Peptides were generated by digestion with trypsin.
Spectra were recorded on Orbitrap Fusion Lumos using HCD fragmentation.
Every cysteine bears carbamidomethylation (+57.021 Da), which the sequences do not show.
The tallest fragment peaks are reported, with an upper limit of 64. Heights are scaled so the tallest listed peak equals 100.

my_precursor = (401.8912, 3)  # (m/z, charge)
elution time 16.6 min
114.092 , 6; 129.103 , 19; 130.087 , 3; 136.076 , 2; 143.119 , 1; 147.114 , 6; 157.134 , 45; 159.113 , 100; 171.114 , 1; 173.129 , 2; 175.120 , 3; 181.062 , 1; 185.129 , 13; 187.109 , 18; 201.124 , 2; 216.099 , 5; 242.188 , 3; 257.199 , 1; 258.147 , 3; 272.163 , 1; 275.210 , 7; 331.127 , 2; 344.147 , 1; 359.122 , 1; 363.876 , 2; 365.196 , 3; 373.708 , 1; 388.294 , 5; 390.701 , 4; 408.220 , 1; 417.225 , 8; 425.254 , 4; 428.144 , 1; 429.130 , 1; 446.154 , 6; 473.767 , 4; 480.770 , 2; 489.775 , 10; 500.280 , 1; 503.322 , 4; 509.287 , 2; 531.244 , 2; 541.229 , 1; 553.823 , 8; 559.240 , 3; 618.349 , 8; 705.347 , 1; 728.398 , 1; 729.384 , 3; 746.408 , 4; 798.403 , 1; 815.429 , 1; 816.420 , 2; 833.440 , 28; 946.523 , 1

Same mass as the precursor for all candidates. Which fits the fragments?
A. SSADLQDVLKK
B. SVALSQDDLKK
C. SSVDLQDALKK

It is B, SVALSQDDLKK. Matched b and y ions stand at 3 for A, 14 for B and 3 for C.

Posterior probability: 0.99
Marked peaks: 159.11 -> a2, 157.13 -> AL-28 internal, 833.44 -> y7, 129.10 -> y1-18, 187.11 -> b2, 185.13 -> AL internal, 417.23 -> y7(2+), 618.35 -> y5, 275.21 -> y2, 147.11 -> y1, 446.15 -> SQDD internal, 216.10 -> SQ internal, 388.29 -> y3, 746.41 -> y6, 473.77 -> y8(2+), 503.32 -> y4, 258.15 -> b3, 130.09 -> y1-17, 729.38 -> y6-17, 242.19 -> LK internal, 365.20 -> y6-17(2+), 509.29 -> y9(2+), 201.12 -> LS internal, 173.13 -> LS-28 internal, 816.42 -> y7-17, 331.13 -> SQD internal, 257.20 -> y2-18, 815.43 -> y7-18, 143.12 -> VA-28 internal, 359.12 -> QDD internal, 272.16 -> ALS internal, 171.11 -> VA internal, 408.22 -> y7-18(2+), 946.52 -> y8, 728.40 -> y6-18, 500.28 -> y9-18(2+), 344.15 -> DDL internal, 373.71 -> y6(2+)